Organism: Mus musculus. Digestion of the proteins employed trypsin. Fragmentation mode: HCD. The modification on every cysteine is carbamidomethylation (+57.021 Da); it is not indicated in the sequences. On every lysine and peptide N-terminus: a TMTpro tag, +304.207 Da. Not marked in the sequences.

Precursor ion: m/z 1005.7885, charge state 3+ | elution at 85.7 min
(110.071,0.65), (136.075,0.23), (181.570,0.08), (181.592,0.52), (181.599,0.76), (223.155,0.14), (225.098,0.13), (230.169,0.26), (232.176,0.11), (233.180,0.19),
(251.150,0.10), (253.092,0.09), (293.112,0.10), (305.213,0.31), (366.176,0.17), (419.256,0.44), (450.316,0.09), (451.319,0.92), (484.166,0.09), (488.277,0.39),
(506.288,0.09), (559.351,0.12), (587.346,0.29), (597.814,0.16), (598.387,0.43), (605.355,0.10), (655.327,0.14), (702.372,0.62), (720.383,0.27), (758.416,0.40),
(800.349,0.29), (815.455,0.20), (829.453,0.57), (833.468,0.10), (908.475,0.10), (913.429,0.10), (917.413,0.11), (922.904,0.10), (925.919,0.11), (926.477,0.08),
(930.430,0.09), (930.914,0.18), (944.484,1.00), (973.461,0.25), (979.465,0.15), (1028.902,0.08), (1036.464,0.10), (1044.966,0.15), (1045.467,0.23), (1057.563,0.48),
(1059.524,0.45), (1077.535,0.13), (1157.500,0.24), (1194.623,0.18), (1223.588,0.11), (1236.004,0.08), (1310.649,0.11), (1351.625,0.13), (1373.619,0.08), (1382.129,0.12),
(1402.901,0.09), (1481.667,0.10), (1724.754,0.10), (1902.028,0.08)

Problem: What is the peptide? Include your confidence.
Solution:
1. NS(ph)VDLEDYEEQDHLDACFK (99%)

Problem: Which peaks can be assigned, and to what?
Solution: imm H 110.071, imm Y 136.075, internal HL-28 223.155, internal DH-28 225.098, internal HL 251.150, internal DH 253.092, internal YE 293.112, intact tag 305.213, internal DHL 366.176, b(1) 419.256, y(1) 451.319, b(2)-98 488.277, b(3)-98 587.346, y(7)^2 597.814, y(2) 598.387, y(8)^2 655.327, b(4)-98 702.372, y(3) 758.416, b(4) 800.349, b(5)-98 815.455, y(4) 829.453, b(5) 913.429, y(5)-18 926.477, b(13)-98^2 930.914, y(5) 944.484, b(15)-98^2 1044.966, b(15)-98^2 M+1 1045.467, y(6) 1057.563, b(7)-98 1059.524, b(7) 1157.500, y(7) 1194.623, b(9)-98 1351.625